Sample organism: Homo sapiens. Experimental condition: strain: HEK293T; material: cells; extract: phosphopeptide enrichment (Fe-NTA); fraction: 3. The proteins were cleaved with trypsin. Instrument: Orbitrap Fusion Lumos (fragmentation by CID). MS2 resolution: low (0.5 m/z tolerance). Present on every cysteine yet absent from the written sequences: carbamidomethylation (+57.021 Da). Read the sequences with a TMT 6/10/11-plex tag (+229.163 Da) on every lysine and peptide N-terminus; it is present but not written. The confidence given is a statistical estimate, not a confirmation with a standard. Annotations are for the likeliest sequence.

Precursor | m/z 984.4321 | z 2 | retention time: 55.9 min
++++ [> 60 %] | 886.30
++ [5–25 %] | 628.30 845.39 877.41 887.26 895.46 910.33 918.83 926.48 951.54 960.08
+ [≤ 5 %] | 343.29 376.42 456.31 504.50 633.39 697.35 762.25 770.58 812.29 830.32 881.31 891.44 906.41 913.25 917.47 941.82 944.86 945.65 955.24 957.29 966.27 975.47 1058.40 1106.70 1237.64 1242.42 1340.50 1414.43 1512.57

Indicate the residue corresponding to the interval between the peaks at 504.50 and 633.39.
Between the peaks lies a gap of 128.89, matching glutamate (E), for which the residue mass is 129.04.

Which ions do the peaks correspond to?
y1 at 376.42, y2 at 504.50, y3 at 633.39, y4 at 762.25, y5 at 891.44, y6 at 1058.40, y8 at 1340.50, y10 at 1512.57, b1 at 343.29, b2 at 456.31, b4 at 628.30, b6 at 910.33, y8-H3PO4 at 1242.42, y10-H3PO4 at 1414.43, b5-H3PO4 at 697.35, b6-H3PO4 at 812.29, b9-H3PO4 at 1237.64, precursor-H2O²⁺ at 975.47

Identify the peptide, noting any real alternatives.
LLGDS(ph)DS(ph)EEEQK
Match confidence: 99%

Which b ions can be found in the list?
b1, b2, b4 and b6.

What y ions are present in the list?
y1, y2, y3, y4, y5, y6, y8 and y10.